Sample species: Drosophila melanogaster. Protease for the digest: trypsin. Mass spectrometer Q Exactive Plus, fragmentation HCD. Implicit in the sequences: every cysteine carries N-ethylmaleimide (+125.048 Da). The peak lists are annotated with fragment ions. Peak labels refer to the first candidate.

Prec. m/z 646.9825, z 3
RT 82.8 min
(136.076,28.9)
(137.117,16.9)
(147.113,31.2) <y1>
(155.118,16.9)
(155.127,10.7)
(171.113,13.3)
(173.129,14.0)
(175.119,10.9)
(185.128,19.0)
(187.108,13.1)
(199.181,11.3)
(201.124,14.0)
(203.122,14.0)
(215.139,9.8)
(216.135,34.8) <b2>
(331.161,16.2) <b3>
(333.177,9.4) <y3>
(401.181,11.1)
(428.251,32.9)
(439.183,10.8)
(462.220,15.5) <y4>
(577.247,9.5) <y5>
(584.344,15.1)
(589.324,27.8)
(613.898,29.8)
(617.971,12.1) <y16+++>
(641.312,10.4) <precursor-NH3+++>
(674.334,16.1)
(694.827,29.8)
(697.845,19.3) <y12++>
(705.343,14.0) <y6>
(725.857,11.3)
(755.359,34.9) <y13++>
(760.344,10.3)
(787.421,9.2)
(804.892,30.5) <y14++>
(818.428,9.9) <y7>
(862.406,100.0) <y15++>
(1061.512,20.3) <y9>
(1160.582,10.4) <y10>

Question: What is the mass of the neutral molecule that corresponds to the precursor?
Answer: A neutral mass of 1937.926 Da follows from (m/z − 1.00728) × 3.

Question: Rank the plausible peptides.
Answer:
  SKDVDSFVDQLKN(+0.98)EGEK	almost certain, 99%